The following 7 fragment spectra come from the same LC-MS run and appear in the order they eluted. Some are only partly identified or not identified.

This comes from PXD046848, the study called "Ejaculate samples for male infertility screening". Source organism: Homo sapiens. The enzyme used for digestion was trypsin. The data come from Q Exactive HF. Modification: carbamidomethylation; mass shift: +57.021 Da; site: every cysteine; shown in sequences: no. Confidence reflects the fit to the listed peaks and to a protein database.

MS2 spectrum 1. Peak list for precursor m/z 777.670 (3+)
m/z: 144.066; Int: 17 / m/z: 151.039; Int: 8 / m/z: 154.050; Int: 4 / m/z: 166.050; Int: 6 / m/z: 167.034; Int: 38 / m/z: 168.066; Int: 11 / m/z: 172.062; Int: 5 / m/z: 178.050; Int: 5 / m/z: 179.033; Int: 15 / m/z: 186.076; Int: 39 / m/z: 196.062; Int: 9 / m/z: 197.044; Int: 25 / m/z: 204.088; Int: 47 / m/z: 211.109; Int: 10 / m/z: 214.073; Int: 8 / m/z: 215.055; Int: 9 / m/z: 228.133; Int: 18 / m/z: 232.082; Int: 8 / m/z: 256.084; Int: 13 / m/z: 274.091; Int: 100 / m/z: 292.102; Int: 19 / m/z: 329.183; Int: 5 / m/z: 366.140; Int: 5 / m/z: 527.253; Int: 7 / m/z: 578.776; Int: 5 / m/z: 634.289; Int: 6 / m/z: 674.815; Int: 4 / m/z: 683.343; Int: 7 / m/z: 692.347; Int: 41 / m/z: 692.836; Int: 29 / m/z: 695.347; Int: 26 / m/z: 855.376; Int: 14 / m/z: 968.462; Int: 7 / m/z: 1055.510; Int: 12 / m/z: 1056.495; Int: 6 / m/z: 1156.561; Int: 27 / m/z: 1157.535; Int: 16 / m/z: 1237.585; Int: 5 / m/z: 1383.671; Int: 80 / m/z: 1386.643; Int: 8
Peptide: VQTSLCPAHQDK + O-linked sugar of composition HexNAc1Hex1NeuAc2 (+947.323 Da) (site open)
Est. probability: 90%
Peaks accounted for:
y4: 527.253
y6 +PA: 695.347
y7 +C: 855.376
y8 +L: 968.462
y9 +S: 1055.510
y10 +T: 1156.561
y10^2: 578.776
b2 +VQ: 228.133
b3 +T: 329.183
b11: 1237.585
y11-NH3^2: 634.289
b2-NH3: 211.109
ox HexNAc fragment: 144.066
ox HexNAc-2H2O: 168.066
ox HexNAc-H2O: 186.076
ox HexNAc: 204.088
ox NeuAc-H2O: 274.091
ox NeuAc: 292.102
ox HexHexNAc: 366.140
Y0^2: 692.347
Y0: 1383.671

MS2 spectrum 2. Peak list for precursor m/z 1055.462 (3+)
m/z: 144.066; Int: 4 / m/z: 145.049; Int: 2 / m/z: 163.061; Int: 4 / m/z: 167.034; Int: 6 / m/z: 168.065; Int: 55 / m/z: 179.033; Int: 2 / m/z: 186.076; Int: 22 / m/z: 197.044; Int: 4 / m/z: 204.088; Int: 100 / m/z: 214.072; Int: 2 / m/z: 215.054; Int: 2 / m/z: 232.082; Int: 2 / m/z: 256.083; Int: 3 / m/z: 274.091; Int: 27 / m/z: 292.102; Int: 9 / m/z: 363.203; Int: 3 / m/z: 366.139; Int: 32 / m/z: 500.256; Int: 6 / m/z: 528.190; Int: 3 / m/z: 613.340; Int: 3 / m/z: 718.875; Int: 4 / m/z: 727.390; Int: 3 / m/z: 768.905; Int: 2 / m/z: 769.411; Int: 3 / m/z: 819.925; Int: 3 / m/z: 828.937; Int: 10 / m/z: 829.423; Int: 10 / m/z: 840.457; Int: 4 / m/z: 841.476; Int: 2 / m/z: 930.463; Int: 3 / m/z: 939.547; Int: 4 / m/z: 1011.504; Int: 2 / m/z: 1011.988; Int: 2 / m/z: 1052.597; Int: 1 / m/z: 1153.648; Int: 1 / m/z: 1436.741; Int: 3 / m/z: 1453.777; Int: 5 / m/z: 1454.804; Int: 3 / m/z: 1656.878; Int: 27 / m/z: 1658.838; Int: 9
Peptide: GN[+1710.5977]ETIVNLIHSTR
Est. probability: 90%
Mods: an N-glycan of composition HexNAc3Hex5NeuAc1 on N2; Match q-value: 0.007; Protein's organism: Homo sapiens
Peaks accounted for:
y3 +STR: 363.203
y4 +H: 500.256
y5 +I: 613.340
y7 +NL: 840.457
y8 +V: 939.547
y10 +TI: 1153.648
ox HexNAc fragment: 144.066
ox HexNAc-2H2O: 168.065
ox HexNAc-H2O: 186.076
ox HexNAc: 204.088
ox NeuAc-H2O: 274.091
ox NeuAc: 292.102
ox HexHexNAc: 366.139
ox Hex2HexNAc: 528.190
Y0^2: 727.390
Y1^2: 828.937
Y2^2: 930.463
Y3^2: 1011.504
Y0: 1453.777
Y1: 1656.878

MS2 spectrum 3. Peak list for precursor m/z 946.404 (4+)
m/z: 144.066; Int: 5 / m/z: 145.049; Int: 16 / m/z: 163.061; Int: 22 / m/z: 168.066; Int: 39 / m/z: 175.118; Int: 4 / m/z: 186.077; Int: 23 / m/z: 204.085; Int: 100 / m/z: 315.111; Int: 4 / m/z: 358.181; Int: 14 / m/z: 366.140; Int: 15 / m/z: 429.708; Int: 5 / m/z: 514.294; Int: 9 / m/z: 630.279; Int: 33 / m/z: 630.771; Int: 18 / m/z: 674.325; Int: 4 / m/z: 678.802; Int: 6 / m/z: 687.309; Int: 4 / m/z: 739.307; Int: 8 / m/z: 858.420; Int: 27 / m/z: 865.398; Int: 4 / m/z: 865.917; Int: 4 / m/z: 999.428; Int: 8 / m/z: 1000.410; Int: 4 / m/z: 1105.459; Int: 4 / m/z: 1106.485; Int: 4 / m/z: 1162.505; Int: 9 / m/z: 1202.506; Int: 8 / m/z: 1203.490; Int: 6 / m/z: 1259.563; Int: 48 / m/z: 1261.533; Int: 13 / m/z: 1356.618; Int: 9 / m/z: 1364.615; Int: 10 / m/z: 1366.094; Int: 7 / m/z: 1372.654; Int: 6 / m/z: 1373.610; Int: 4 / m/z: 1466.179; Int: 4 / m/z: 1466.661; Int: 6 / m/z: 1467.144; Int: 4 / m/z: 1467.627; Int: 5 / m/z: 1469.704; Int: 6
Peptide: N[+1054.3700]ETQHEPYPLM[+15.9949]LPGCSPSCPLER
Est. probability: 90%
Mods: an N-glycan of composition HexNAc2Hex4 on N1 and oxidation on M11; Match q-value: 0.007; Protein's organism: Homo sapiens
Peaks accounted for:
y1 +R: 175.118
y4 +PLE: 514.294
y5 +C: 674.325
y7 +PS: 858.420
y7^2: 429.708
y9 +CS: 1105.459
y10 +G: 1162.505
y11 +P: 1259.563
y11^2: 630.279
y12 +L: 1372.654
y15^2 +PLM[+15.9949]: 865.398
b6: 739.307
b8 +PY: 999.428
b11^2 +PLM[+15.9949]: 678.802
ox HexNAc fragment: 144.066
ox HexNAc-2H2O: 168.066
ox HexNAc-H2O: 186.077
ox HexNAc: 204.085
ox HexHexNAc: 366.140
Y0^2: 1364.615
Y1^2: 1466.179
prec^3: 1261.533
internal PGC: 315.111
internal PLM[+15.9949]: 358.181

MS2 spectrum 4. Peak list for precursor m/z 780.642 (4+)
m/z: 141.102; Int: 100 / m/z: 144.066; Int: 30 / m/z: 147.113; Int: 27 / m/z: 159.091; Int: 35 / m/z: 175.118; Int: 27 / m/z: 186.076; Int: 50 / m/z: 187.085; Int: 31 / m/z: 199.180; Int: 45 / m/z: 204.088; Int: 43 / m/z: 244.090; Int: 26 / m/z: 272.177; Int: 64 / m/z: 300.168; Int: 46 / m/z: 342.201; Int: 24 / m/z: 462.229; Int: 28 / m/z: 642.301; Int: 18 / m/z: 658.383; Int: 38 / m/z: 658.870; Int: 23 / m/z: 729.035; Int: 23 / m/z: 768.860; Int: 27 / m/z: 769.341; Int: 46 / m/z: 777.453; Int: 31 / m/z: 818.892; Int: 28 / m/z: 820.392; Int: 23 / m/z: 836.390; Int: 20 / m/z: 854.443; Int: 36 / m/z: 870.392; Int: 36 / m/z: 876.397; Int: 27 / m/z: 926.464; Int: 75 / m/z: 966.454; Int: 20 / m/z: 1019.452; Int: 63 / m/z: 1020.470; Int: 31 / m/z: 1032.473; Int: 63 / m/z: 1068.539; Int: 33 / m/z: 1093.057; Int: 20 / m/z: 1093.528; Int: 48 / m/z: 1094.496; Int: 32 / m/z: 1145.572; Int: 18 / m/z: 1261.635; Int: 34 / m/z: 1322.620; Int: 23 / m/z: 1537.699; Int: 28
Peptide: unidentified

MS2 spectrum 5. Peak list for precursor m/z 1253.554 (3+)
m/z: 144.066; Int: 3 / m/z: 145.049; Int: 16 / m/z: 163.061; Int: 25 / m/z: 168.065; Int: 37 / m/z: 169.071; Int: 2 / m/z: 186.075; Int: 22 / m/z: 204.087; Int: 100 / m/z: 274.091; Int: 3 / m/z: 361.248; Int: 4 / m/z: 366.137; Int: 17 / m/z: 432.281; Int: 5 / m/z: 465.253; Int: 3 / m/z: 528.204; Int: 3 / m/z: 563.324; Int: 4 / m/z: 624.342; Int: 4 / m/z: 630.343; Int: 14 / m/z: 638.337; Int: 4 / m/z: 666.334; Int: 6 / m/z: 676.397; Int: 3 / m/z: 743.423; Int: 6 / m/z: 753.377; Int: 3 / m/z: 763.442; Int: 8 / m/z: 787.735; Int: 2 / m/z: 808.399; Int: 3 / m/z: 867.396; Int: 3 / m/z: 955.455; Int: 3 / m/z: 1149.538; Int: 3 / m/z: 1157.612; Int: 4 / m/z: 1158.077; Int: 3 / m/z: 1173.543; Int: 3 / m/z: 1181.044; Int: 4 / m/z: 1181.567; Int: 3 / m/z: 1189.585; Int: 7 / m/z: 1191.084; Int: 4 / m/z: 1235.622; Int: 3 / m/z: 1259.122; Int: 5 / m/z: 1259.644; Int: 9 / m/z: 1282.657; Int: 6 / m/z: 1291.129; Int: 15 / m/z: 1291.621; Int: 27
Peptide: LAGTWHSMAM[+15.9949]ATNN[+1378.4757]ISLMATLK at M+2
Est. probability: 90%
Mods: oxidation on M10 and an N-glycan of composition HexNAc2Hex6 on N14; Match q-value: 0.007; Protein's organism: Homo sapiens
Peaks accounted for:
y3 +TLK: 361.248
y4 +A: 432.281
y5 +M: 563.324
y6 +L: 676.397
y7 +S: 763.442
b6: 666.334
b7 +S: 753.377
b9 +MA: 955.455
y12-NH3: 1259.644
y12-NH3^2: 630.343
ox HexNAc fragment: 144.066
ox HexNAc-2H2O: 168.065
ox HexNAc-H2O: 186.075
ox HexNAc: 204.087
ox HexHexNAc: 366.137
Y0^2: 1189.585
Y1^2: 1291.129
Y1^2 iso1: 1291.621

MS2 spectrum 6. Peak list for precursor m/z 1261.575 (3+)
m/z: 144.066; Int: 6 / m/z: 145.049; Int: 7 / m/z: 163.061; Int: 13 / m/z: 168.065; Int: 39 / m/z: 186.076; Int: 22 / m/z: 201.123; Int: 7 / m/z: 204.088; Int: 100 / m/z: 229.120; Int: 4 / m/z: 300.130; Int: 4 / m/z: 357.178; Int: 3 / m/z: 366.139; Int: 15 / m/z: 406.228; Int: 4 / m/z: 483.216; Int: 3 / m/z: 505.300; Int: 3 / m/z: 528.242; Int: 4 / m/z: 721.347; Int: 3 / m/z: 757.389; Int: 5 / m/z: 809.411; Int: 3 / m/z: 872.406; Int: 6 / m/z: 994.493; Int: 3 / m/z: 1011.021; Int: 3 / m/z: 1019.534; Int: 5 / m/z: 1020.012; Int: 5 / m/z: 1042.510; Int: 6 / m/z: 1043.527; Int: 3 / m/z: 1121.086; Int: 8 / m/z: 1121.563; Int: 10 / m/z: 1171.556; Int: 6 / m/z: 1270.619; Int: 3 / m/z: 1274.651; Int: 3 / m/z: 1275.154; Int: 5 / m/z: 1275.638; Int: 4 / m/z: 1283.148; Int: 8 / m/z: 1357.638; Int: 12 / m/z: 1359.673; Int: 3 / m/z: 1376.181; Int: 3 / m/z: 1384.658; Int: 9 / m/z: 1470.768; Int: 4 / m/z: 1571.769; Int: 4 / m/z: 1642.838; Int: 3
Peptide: DLQGNPIAN[+1216.4229]ATISVEGIDHDVTSAK at M+1
Est. probability: 90%
Mods: an N-glycan of composition HexNAc2Hex5 on N9; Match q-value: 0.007; Protein's organism: Homo sapiens
Peaks accounted for:
y4: 406.228
y5 +V: 505.300
y7 +HD: 757.389
y8 +D: 872.406
y10 +GI: 1042.510
y11 +E: 1171.556
y12 +V: 1270.619
y13 +S: 1357.638
y14 +I: 1470.768
y15 +T: 1571.769
y16 +A: 1642.838
y20^2: 1019.534
b2 +DL: 229.120
b3 +Q: 357.178
b5 +GN: 528.242
b8 +PIA: 809.411
b10 +NA: 994.493
y20-NH3^2: 1011.021
b7-NH3: 721.347
a2: 201.123
ox HexNAc fragment: 144.066
ox HexNAc-2H2O: 168.065
ox HexNAc-H2O: 186.076
ox HexNAc: 204.088
ox HexHexNAc: 366.139
Y0^2: 1283.148
Y1^2: 1384.658
internal QGN: 300.130

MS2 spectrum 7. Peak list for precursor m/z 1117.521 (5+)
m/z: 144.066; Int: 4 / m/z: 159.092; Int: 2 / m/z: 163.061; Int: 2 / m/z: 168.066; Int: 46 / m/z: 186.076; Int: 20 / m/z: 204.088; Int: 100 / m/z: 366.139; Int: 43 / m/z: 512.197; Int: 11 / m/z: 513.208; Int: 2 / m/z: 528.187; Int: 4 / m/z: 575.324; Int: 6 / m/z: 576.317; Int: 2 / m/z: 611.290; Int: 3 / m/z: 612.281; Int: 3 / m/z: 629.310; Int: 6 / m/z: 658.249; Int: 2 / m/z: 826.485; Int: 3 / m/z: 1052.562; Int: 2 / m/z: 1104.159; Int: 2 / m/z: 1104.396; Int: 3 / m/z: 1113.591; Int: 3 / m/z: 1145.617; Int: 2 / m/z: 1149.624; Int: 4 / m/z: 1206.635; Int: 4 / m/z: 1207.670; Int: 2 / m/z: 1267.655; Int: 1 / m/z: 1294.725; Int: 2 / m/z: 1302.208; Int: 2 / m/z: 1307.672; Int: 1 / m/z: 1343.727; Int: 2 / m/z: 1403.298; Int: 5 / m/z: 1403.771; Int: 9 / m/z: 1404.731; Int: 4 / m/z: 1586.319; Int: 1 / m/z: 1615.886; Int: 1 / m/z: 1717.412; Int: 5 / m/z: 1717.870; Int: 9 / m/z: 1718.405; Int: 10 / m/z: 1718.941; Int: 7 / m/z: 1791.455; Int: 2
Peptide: TAGWNVPIGTLRPFLNWTGPPEPIEAAVAR carrying about 2353 Da of N-glycan of unsettled composition
Est. probability: 90%
Peaks accounted for:
y8: 826.485
y10 +PE: 1052.562
y11 +P: 1149.624
y11^2: 575.324
y12 +G: 1206.635
y13 +T: 1307.672
b6: 629.310
b5-NH3: 513.208
b6-H2O: 611.290
b6-NH3: 612.281
ox HexNAc fragment: 144.066
ox HexNAc-2H2O: 168.066
ox HexNAc-H2O: 186.076
ox HexNAc: 204.088
ox HexHexNAc: 366.139
ox Hex2HexNAc: 528.187
Y0^2: 1615.886
Y1^2: 1717.412
immonium W: 159.092